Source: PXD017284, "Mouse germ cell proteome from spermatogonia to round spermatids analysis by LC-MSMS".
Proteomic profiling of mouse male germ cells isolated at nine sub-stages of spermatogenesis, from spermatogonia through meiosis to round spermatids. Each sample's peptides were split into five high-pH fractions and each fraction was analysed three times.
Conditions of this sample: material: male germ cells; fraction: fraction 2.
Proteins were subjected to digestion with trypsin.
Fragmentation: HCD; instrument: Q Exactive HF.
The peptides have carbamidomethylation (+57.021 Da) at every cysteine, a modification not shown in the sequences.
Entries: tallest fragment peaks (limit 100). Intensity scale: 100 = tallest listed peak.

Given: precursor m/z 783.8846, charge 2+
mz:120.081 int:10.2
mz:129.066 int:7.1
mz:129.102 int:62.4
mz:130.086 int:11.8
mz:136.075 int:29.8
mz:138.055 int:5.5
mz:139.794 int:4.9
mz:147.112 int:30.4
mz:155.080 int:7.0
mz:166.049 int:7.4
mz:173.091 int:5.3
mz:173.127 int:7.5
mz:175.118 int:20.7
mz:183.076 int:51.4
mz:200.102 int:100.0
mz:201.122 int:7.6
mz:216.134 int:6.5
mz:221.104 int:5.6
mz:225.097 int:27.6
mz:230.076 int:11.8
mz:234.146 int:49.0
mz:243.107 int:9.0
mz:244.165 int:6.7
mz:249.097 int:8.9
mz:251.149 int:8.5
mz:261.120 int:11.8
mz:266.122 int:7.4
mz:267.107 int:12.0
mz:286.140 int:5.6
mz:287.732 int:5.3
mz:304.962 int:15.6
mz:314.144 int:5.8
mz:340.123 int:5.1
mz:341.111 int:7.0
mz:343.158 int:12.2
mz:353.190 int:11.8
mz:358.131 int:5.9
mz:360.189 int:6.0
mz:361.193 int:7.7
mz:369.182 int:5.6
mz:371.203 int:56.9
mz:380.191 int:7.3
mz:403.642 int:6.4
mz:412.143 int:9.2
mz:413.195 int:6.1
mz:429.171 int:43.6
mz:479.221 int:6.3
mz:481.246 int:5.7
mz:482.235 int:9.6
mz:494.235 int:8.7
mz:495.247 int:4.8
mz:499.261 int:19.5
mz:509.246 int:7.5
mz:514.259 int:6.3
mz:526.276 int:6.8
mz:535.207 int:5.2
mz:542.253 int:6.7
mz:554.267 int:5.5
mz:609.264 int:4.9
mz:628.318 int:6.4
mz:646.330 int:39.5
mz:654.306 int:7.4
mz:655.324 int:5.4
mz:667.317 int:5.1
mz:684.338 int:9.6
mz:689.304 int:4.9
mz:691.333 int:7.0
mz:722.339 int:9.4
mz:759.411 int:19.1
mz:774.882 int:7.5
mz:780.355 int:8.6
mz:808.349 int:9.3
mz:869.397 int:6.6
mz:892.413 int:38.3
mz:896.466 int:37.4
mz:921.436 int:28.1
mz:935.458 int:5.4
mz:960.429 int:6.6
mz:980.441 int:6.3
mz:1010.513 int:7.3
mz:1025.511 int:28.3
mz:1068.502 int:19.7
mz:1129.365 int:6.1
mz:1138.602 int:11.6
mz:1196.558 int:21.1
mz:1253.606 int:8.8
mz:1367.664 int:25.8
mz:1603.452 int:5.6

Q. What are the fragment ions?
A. 120.08 [immonium F], 129.10 [y1-H2O], 130.09 [y1-NH3], 147.11 [y1], 183.08 [b2-NH3], 200.10 [b2], 216.13 [y2-H2O], 225.10 [int(HS)], 230.08 [int(ND)], 234.15 [y2], 243.11 [int(QN)], 249.10 [int(EH-H2O)], 251.15 [int(HL)], 266.12 [int(QH)], 267.11 [int(EH)], 314.14 [b3], 343.16 [int(NDI)], 353.19 [y3-H2O], 371.20 [y3], 380.19 [int(IEH)], 412.14 [b4-NH3], 413.20 [int(FQH)], 429.17 [b4], 481.25 [y4-H2O], 482.24 [y4-NH3], 499.26 [y4], 514.26 [a5], 526.28 [int(HLFQ)], 542.25 [b5], 628.32 [y5-H2O], 646.33 [y5], 667.32 [b11++], 684.34 [y11++], 759.41 [y6], 774.88 [p-H2O++], 780.36 [a7], 808.35 [b7], 896.47 [y7], 921.44 [b8], 1025.51 [y8], 1068.50 [b9], 1138.60 [y9], 1196.56 [b10], 1253.61 [y10], 1367.66 [y11]

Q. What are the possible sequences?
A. AQNDIEHLFQHSK [high, 99%]

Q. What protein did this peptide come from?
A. Protein CIP2A (Cip2a, Q8BWY9), residues 705 to 717.

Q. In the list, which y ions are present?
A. y1, y2, y3, y4, y5, y6, y7, y8, y9, y10 and y11.